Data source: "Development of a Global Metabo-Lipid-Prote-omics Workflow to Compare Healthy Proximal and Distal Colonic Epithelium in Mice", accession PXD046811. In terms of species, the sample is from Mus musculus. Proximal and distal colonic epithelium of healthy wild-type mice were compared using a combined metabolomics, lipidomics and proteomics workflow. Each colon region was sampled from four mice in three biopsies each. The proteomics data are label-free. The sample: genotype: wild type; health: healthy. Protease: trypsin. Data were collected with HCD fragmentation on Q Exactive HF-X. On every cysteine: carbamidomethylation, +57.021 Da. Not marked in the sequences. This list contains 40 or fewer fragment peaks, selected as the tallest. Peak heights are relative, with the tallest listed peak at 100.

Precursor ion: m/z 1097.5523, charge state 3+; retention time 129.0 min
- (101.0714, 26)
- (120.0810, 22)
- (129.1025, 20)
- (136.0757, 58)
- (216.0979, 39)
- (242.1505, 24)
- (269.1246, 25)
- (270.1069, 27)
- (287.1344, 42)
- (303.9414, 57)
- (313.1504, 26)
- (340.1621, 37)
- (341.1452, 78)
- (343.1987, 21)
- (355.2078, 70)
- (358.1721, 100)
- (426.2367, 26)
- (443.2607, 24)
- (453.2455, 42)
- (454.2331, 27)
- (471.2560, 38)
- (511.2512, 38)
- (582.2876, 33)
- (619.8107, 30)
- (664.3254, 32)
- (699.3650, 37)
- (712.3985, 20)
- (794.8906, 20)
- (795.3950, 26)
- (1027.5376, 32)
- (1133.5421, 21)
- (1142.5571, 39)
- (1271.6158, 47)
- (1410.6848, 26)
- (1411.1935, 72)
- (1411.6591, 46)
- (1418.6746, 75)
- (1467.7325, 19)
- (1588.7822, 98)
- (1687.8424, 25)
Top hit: QSAAIGALQEASEAYLVGLFEDTNLCAIHAK (fairly confident)
PTMs: only the fixed ones
Molecular formula: C144H228N38O48S
Mass error: +1.9 ppm
Cleavages seen: 13 of 30
Peptide ends: one end was not made by the enzyme
Residues the ladder does not order: Q1-S2, G6-L8, Q9-L16, G18-L19, T23-L25, C26-I28, H29-K31
Peak annotations:
- a1, 101.07
- immonium F, 120.08
- y1-18, 129.10
- immonium Y, 136.08
- b2, 216.10
- int(LQ), 242.15
- b3-18, 269.12
- b3-17, 270.11
- b3, 287.13
- b4-18, 340.16
- b4-17, 341.15
- int(SAAI), 343.20
- y3, 355.21
- b4, 358.17
- a5, 443.26
- b5-18, 453.25
- b5-17, 454.23
- b5, 471.26
- b6-17, 511.25
- b7-17, 582.29
- y6, 699.37
- b8, 712.40
- y14(2+), 794.89
- y14(2+) 13C, 795.40
- y9, 1027.54
- y10, 1142.56
- y11, 1271.62
- y26(2+), 1410.68
- y26(2+) 13C, 1411.19
- y12, 1418.67
- y14, 1588.78
- y15, 1687.84